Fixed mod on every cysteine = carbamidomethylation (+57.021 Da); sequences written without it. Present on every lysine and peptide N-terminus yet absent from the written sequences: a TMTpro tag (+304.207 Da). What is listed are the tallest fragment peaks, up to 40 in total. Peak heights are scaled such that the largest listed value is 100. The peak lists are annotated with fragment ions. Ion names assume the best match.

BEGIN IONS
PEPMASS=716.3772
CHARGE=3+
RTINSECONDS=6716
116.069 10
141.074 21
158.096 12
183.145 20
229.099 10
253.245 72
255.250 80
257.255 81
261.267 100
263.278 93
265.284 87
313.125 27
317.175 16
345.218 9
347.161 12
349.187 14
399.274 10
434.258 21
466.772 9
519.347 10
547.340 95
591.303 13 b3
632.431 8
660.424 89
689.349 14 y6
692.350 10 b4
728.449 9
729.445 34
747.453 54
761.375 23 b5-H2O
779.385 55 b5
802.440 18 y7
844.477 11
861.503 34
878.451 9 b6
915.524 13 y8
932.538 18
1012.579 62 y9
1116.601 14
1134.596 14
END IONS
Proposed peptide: NGDTSVQEPLLNLEGTR
Conf.: confident, 99%
Other contenders: none in contention
PTMs: only the fixed ones
Elemental formula: C84[13C]7H152N24[15N]2O33
Calculated mass: 2146.1191 Da
Explained intensity: 17%
Cleavages seen: 8 of 16
Protein: 28S ribosomal protein S34, mitochondrial (Mrps34, G3HBN7)
Precursor neutral mass: 2146.110 Da
Order not shown by the fragments: N1-D3, Q7-E8, N12-R17

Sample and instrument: Species sampled: Cricetulus griseus. Conditions of this sample: run type: fraction series; strain: CHO-K1 GS; material: cells; extract: tryptic peptides, high pH reversed-phase fraction; fraction: fraction 2. The digestion used trypsin. Instrument = timsTOF Pro.